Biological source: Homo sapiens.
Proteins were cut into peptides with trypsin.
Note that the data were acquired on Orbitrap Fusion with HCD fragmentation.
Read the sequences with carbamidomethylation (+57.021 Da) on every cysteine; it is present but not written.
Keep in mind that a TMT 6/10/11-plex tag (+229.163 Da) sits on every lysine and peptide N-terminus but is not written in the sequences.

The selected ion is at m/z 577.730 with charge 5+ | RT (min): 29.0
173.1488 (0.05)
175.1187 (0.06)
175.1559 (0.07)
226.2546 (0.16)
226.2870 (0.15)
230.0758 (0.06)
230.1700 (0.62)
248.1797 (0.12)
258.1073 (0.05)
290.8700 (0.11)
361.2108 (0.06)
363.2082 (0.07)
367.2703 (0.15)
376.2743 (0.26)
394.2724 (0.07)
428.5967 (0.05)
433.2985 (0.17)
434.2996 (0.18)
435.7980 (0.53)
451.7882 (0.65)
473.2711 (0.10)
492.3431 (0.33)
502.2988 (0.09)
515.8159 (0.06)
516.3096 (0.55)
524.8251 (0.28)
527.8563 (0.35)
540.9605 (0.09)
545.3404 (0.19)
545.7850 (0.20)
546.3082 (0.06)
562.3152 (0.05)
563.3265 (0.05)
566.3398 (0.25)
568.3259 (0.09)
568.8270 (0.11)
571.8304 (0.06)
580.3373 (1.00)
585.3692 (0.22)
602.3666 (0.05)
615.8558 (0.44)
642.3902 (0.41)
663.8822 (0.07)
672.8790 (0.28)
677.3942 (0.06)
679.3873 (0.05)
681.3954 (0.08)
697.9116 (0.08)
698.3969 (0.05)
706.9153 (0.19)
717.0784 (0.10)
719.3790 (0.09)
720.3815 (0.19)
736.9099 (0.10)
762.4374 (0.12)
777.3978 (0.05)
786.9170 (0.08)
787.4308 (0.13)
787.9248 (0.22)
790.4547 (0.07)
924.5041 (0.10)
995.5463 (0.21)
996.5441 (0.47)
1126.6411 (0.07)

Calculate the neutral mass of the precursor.
(m/z − 1.00728) × 5 = 2883.614 Da.

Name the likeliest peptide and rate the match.
- KSLDEQANQENDALHKK, 0.99

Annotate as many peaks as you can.
m/z 230.0758: int ND
m/z 230.1700: whole tag
m/z 258.1073: int EQ
m/z 290.8700: y3(3+)
m/z 367.2703: y2(2+)
m/z 376.2743: y1
m/z 394.2724: b3(2+)
m/z 428.5967: y7(3+)
m/z 435.7980: y3(2+)
m/z 451.7882: b4(2+)
m/z 492.3431: y4(2+)
m/z 516.3096: b5(2+)
m/z 527.8563: y5(2+)
m/z 571.8304: b6-NH3(2+)
m/z 580.3373: b6(2+)
m/z 585.3692: y6(2+)
m/z 615.8558: b7(2+)
m/z 642.3902: y7(2+)
m/z 663.8822: b8-H2O(2+)
m/z 672.8790: b8(2+)
m/z 697.9116: y8-H2O(2+)
m/z 698.3969: y8-NH3(2+)
m/z 706.9153: y8(2+)
m/z 736.9099: b9(2+)
m/z 762.4374: y9-NH3(2+)

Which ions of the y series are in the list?
y1, y2, y3, y4, y5, y6, y7 and y8.

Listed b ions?
b3, b4, b5, b6, b7, b8 and b9.

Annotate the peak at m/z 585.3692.
The peak at m/z 585.3692 is assigned to y6(2+), which represents the last 6 residues (DALHKK), charge 2+.

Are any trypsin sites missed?
Total missed: 2 (after K1 and K16).